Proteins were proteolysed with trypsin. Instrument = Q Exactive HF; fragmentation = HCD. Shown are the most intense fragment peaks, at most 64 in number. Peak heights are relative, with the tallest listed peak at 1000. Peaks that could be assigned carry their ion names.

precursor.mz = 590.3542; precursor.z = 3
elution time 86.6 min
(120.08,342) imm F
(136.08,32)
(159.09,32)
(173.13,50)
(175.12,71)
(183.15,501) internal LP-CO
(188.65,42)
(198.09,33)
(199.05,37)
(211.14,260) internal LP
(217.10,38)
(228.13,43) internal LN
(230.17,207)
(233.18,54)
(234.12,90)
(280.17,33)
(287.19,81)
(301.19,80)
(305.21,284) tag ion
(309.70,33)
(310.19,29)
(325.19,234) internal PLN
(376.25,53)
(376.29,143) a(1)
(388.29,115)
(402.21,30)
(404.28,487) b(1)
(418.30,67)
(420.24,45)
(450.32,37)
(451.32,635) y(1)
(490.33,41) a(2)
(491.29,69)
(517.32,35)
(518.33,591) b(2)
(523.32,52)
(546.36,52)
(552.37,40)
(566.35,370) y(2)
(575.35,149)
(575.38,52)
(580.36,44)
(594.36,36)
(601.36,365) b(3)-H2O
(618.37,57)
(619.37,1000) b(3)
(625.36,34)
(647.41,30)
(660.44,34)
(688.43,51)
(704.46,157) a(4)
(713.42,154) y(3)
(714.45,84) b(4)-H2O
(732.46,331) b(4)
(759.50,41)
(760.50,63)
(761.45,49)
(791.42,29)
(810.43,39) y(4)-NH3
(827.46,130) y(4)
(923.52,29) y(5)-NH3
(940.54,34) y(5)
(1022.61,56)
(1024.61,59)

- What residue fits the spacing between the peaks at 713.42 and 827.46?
  The two peaks differ by 114.04; this matches asparagine (N), residue mass 114.04.

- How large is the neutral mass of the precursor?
  1768.041 Da; that is (m/z − 1.00728) times 3.

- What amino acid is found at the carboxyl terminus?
  K = lysine.

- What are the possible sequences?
  (+304.21)-VNTLPLNFDK(+304.21)
Certainty: 99%

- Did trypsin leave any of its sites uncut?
  No site was missed.

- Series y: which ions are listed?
  y1, y2, y3, y4 and y5.